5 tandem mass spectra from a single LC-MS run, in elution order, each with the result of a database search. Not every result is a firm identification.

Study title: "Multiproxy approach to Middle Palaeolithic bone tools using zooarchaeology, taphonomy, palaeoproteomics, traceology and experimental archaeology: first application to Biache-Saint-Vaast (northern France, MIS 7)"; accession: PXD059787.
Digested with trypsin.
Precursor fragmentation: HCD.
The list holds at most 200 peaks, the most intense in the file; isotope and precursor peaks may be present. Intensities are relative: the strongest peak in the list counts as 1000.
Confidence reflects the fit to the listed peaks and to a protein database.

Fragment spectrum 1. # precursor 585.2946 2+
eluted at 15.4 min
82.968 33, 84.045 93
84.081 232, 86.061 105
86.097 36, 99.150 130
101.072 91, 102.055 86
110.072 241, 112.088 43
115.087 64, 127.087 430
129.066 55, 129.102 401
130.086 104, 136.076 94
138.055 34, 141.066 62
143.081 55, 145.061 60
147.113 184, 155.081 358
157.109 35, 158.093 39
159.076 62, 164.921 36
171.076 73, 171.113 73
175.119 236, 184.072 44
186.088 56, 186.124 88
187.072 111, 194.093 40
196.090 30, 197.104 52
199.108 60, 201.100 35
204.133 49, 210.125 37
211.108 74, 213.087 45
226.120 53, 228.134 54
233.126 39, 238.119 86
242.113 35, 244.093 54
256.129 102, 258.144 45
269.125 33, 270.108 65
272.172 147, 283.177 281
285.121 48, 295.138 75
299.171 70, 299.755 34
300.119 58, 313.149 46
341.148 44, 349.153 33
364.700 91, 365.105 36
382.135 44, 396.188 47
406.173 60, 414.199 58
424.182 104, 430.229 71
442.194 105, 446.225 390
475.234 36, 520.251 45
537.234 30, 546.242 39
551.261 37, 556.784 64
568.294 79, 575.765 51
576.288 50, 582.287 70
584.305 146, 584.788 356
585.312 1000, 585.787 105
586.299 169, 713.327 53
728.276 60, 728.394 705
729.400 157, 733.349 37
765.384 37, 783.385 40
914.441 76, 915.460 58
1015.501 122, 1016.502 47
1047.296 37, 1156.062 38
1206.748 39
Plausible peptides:
* GPTGEPGKP[+15.9949]GEK | fair
* GPTGEP[+15.9949]GKPGEK | speculative
The doubt is over which residue is modified.
Neutral mass: 1168.575 Da
Identified fragments, taking the likeliest candidate: imm E-H2O (84.045), imm K-NH3 (84.081), imm E (102.055), a2 (127.087), y1-H2O (129.102), y1-NH3 (130.086), y1 (147.113), b2 (155.081), a3 (228.134), b3-H2O (238.119), b3 (256.129), y2-H2O (258.144), internal-PGK (283.177), b4-H2O (295.138), internal-GKP[+15.9949] (299.171), internal-P[+15.9949]GE (300.119), b4 (313.149), internal-GEPG (341.148), y7^2 (364.700), a5 (414.199), b5-H2O (424.182), b5 (442.194), y4 (446.225), y11^2 (556.784), precursor-H2O^2 (576.288), internal-PGKP[+15.9949]GE (582.287), y7 (728.394), y7 isotope (729.400), y10 (1015.501), y10 isotope (1016.502)

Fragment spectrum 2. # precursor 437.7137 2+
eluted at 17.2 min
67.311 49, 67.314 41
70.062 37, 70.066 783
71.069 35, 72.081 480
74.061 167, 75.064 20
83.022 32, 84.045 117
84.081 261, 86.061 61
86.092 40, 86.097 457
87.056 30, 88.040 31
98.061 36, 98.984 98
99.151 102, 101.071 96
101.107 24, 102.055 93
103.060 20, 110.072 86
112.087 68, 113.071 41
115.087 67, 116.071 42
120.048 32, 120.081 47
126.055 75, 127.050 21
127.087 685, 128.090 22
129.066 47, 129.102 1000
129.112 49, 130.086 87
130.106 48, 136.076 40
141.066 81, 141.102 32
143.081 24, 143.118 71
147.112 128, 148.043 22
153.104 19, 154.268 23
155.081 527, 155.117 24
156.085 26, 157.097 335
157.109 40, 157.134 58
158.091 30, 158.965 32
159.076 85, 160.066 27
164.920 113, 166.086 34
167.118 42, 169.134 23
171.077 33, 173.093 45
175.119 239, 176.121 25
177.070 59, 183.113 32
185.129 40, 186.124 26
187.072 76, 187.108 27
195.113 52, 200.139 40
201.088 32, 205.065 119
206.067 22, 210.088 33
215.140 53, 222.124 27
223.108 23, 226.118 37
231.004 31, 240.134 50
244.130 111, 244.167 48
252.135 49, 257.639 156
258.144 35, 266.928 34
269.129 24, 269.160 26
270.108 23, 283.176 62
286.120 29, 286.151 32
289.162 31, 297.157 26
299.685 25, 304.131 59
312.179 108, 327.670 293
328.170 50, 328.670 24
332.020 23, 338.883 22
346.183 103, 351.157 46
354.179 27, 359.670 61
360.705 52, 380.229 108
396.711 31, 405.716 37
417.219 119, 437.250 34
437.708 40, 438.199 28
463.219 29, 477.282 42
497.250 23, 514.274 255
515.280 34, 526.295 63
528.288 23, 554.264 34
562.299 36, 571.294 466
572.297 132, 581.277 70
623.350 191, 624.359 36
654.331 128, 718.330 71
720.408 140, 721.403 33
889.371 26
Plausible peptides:
* GVM[+15.9949]GPAGNR | firm
Calculated mass: 873.4127 Da
Backbone bonds with an ion: 7 of 8
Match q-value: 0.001
Neutral mass: 873.413 Da
Identified fragments: imm P (70.066), imm P isotope (71.069), imm V (72.081), imm N (87.056), imm R-NH3 (112.087), a2 (129.102), imm R (129.112), a2 isotope (130.106), b2 (157.097), y1-H2O (157.109), y1-NH3 (158.091), y1 (175.119), y1 isotope (176.121), internal-GPA (226.118), b3-CH4SO (240.134), y5^2 (257.639), b3-H2O (286.120), y6^2 (286.151), y2 (289.162), b4-CH4SO (297.157), b3 (304.131), y7-CH4SO^2 (327.670), y3-H2O (328.170), y3 (346.183), y7-NH3^2 (351.157), y7^2 (359.670), precursor-CH4SO^2 (405.716), y4 (417.219), y5-NH3 (497.250), y5 (514.274), y5 isotope (515.280), y6-NH3 (554.264), y6 (571.294), y6 isotope (572.297), y7-CH4SO (654.331), y7 (718.330)

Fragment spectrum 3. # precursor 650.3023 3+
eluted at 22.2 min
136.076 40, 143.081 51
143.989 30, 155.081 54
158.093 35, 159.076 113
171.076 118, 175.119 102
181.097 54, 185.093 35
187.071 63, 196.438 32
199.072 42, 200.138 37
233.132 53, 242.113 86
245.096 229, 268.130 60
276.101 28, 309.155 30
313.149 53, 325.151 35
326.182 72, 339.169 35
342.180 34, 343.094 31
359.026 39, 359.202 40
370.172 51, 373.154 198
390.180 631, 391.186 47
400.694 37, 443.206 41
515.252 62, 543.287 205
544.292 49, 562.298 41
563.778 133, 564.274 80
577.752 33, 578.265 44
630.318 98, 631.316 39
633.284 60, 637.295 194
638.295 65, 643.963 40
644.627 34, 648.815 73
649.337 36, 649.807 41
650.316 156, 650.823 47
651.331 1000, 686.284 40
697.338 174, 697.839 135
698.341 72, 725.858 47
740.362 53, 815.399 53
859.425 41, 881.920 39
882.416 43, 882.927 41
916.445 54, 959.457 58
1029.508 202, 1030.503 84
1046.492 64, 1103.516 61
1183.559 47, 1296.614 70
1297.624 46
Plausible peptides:
* GEP[+15.9949]GAAGPP[+15.9949]GPP[+15.9949]GPSGEEGKR | fair
Neutral mass: 1947.885 Da
Identified fragments: y1-NH3 (158.093), a2 (159.076), y1 (175.119), b2 (187.071), internal-P[+15.9949]GA (242.113), internal-GPP[+15.9949] (268.130), internal-P[+15.9949]GAA (313.149), internal-GPP[+15.9949]G (325.151), internal-AGPP[+15.9949] (339.169), internal-P[+15.9949]GAAG (370.172), y10^2 (515.252), y11^2 (563.778), precursor-NH3^3 (644.627), y14^2 (697.338), y14^2 isotope (697.839), y14^2 2nd isotope (698.341), y8 (859.425), y19^2 (881.920), y19^2 isotope (882.416), y9 (916.445), y12 (1183.559), y13 (1296.614), y13 isotope (1297.624)

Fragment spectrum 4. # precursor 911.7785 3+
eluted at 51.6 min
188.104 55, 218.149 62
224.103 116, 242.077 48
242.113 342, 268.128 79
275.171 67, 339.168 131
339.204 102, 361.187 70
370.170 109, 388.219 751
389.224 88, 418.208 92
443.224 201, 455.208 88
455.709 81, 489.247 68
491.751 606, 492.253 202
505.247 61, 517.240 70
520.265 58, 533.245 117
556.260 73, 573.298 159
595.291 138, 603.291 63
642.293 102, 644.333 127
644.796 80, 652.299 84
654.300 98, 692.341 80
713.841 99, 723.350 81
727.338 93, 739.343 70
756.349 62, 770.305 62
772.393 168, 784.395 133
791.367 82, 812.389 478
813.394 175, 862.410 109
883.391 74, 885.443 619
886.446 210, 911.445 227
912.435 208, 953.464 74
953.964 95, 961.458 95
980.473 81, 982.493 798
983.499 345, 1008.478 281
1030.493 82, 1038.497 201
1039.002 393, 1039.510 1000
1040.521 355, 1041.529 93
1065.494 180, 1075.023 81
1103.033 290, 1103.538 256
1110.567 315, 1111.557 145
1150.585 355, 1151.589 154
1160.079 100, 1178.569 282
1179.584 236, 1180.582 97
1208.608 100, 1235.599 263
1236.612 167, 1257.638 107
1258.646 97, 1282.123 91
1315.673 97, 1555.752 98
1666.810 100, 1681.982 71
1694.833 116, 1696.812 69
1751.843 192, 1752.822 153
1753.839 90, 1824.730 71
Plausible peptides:
* GIP[+15.9949]GERGEP[+15.9949]GPVGPSGFAGPP[+15.9949]GAAGQP[+15.9949]GAK | tentative
* GIP[+15.9949]GERGEPGP[+15.9949]VGPSGFAGPP[+15.9949]GAAGQP[+15.9949]GAK | speculative
The doubt is over which residue is modified.
Neutral mass: 2732.314 Da
Identified fragments, taking the likeliest candidate: y2 (218.149), internal-QP[+15.9949] (242.113), internal-P[+15.9949]GP (268.128), y3 (275.171), internal-AGPP[+15.9949] (339.168), internal-AGQP[+15.9949] (370.170), y4 (388.219), y4 isotope (389.224), y10^2 (443.224), y11^2 (491.751), y11^2 isotope (492.253), internal-PSGFAG (517.240), y12^2 (520.265), y6 (573.298), y7 (644.333), y16-H2O^2 (692.341), y9 (772.393), a8 (784.395), b8 (812.389), b8 isotope (813.394), y10 (885.443), y10 isotope (886.446), y11 (982.493), y11 isotope (983.499), y12 (1039.510), y12 isotope (1040.521), y12 2nd isotope (1041.529), y13 (1110.567), a12 (1150.585), a12 isotope (1151.589), b12 (1178.569), b13 (1235.599), b13 isotope (1236.612), y14 (1257.638), y14 isotope (1258.646), y28^2 (1282.123), y18 (1555.752), a18 (1666.810), b18 (1694.833), b19 (1751.843)

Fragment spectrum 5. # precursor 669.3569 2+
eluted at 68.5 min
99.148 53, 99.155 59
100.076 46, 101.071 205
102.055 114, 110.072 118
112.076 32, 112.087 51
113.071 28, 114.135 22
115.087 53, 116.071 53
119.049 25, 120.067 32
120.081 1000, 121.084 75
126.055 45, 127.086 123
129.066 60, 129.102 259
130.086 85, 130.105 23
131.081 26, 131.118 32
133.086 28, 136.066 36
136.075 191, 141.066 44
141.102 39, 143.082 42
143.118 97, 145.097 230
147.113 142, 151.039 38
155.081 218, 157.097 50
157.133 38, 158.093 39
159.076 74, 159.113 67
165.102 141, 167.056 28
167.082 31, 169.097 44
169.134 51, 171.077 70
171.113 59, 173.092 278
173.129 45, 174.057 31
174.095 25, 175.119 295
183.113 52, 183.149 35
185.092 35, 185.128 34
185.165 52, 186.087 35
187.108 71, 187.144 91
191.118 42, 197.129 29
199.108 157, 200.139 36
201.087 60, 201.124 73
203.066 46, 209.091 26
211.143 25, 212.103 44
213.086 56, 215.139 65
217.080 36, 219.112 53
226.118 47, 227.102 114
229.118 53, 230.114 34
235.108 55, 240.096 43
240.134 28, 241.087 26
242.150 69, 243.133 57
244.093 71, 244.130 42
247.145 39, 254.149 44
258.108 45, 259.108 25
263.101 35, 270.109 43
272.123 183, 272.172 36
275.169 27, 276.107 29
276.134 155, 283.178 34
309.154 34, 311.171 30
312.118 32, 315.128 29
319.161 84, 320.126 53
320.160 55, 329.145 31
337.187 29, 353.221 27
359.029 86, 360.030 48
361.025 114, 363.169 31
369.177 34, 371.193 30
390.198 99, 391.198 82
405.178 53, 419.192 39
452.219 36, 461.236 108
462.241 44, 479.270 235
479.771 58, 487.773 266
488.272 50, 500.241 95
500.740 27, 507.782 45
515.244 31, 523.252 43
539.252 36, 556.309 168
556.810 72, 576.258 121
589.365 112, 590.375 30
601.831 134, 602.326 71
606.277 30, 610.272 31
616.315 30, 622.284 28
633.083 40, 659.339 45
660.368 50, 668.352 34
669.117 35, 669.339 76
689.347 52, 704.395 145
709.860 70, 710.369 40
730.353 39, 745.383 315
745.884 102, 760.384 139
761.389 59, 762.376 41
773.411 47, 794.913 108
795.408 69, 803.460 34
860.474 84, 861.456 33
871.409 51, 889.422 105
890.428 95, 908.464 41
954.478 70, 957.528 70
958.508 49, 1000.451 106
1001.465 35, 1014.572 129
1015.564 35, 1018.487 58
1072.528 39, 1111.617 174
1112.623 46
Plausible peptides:
* PEPGPGVDLSTLR | firm
Calculated mass: 1336.6987 Da
Backbone bonds with an ion: 8 of 12
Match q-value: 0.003
Neutral mass: 1336.699 Da
Identified fragments: imm E (102.055), imm R-NH3 (112.087), y1-NH3 (158.093), y1 (175.119), a2 (199.108), b2-H2O (209.091), b2 (227.102), b4-H2O (363.169), y9^2 (479.270), y9^2 isotope (479.771), y10^2 (507.782), y11^2 (556.309), y11^2 isotope (556.810), y5 (589.365), b7-H2O (616.315), y6 (704.395), y7 (803.460), y8 (860.474), y9 (957.528), y10 (1014.572), y11 (1111.617), y11 isotope (1112.623)